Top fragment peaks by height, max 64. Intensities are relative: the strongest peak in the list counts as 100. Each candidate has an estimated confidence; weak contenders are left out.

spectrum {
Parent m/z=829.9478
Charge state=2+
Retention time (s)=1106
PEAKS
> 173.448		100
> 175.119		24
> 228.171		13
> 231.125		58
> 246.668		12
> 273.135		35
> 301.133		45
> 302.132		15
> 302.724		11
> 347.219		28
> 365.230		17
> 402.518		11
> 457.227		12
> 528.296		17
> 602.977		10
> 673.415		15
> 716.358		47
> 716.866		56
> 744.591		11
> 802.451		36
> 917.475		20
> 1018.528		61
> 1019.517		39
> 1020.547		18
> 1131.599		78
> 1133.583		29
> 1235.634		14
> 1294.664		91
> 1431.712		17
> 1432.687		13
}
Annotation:
175.119	y1
802.451	y6
917.475	y7
1018.528	y8
1131.599	y9
1294.664	y10
1431.712	y11
716.358	y11++
228.171	b2
365.230	b3
528.296	b4
347.219	b3-H2O
716.866	y11++ isotope
Candidates:
1. VKHYITDEEQLKR (confidence 0.99)
PTMs: none
Elemental formula: C73H119N21O23
Calculated mass: 1657.8788 Da
Mass error: +1.4 ppm
Bond coverage: 7 of 12
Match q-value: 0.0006

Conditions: The origin of the sample is Fusobacterium nucleatum subsp. nucleatum ATCC 23726. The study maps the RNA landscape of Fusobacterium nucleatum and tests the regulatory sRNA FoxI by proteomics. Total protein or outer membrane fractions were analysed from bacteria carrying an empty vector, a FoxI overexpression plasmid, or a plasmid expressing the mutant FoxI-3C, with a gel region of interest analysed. Sample details: strain: ATCC 23726. Digestion protease: trypsin. These are HCD spectra acquired on Orbitrap Fusion.